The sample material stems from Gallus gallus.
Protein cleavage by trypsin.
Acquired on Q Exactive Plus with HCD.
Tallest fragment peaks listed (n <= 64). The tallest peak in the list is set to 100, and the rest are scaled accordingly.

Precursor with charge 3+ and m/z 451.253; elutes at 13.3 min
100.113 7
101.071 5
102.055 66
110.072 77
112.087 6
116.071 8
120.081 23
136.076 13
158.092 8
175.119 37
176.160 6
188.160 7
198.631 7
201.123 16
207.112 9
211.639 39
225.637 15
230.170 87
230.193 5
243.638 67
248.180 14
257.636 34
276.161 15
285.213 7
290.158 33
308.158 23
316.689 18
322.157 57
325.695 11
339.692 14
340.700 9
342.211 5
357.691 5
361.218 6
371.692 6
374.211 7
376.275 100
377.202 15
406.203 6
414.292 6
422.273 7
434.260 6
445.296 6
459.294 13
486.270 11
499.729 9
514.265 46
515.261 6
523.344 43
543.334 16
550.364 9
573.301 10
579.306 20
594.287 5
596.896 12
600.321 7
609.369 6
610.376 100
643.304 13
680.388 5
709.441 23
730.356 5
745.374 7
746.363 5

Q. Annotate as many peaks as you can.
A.
ion	m/z
y1	376.275
y2	523.344
y3	610.376
y4	709.441
b1	377.202
b2	514.265
b2^2+	257.636
b3	643.304
b3^2+	322.157
b4^2+	371.692
b3-CH4SO	579.306
b5-H2O^2+	406.203
a2	486.270
immonium E	102.055
immonium H	110.072
immonium F	120.081
intact tag	230.170

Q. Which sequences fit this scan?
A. (tmt)-M(ox)HEVSFK(tmt) 99%